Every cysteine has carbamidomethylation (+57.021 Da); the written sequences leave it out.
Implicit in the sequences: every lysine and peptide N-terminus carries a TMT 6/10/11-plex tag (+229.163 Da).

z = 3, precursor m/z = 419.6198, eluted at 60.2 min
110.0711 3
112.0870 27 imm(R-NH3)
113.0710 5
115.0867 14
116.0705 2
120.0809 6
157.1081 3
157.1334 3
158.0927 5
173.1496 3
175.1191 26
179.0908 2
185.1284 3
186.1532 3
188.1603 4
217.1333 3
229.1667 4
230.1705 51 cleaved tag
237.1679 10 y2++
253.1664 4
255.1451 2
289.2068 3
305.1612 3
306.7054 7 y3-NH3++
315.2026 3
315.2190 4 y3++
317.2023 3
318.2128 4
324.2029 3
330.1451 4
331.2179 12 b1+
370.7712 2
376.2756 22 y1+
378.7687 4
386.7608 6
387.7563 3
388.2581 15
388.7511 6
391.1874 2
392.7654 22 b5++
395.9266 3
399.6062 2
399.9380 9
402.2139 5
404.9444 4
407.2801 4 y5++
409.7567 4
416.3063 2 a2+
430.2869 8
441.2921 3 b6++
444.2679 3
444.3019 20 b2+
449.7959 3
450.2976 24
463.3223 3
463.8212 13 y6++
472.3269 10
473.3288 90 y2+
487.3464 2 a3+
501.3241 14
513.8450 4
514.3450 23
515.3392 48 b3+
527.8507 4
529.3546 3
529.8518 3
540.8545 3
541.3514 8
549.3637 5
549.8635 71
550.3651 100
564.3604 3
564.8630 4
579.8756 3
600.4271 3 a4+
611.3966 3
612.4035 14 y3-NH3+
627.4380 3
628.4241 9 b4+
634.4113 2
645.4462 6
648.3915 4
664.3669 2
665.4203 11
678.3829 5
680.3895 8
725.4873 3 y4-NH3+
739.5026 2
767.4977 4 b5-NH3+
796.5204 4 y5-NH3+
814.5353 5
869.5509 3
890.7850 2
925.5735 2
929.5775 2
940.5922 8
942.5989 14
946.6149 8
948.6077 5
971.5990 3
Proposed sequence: TLAIRPK
Estimated confidence: secure, 99%
Modified residues: only the fixed ones; Theoretical neutral mass: 1255.8382 Da; Precursor error: -0.5 ppm; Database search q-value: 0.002; Source protein: Delta-9 acyl-phospholipid desaturase (Synpcc7942_2561, Q31K28); Residues whose order the peaks leave open: none

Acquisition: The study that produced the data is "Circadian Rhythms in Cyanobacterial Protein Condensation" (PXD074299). The sample was prepared from Synechococcus elongatus PCC 7942 = FACHB-805. Pellet and supernatant proteins chloroform-methanol extracted, trypsin digested, TMT labelled and fractionated; nano C18 Reprosil column, 180 min ACN gradient, Orbitrap Fusion Lumos DDA top20 HCD. Sample conditions: strain: PCC 7942; time: dusk; extract: soluble supernatant fraction. The sample was digested using trypsin. Data were collected with HCD fragmentation on Orbitrap Fusion Lumos.